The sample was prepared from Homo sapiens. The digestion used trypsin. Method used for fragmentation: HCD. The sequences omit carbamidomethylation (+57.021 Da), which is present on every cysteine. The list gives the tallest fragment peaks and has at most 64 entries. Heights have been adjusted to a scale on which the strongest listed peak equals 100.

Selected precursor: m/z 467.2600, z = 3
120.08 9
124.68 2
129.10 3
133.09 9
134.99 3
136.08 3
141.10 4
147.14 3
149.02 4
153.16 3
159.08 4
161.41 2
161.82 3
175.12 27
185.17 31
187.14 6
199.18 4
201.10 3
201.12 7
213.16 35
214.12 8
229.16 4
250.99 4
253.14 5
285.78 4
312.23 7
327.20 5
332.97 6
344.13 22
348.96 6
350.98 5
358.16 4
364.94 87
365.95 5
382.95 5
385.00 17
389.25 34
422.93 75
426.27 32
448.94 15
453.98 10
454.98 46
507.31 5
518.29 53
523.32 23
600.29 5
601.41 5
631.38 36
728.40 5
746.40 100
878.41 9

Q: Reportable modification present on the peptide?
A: None.

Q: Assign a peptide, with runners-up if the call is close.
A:
#1 VIVNPMDLETIR 0.99

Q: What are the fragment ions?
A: 175.12 is y1, 389.25 is y3, 518.29 is y4, 631.38 is y5, 746.40 is y6, 213.16 is b2, 312.23 is b3, 426.27 is b4, 523.32 is b5, 728.40 is y6-H2O, 185.17 is a2, 214.12 is int VN, 327.20 is int IVN, 344.13 is int PMD, 358.16 is int DLE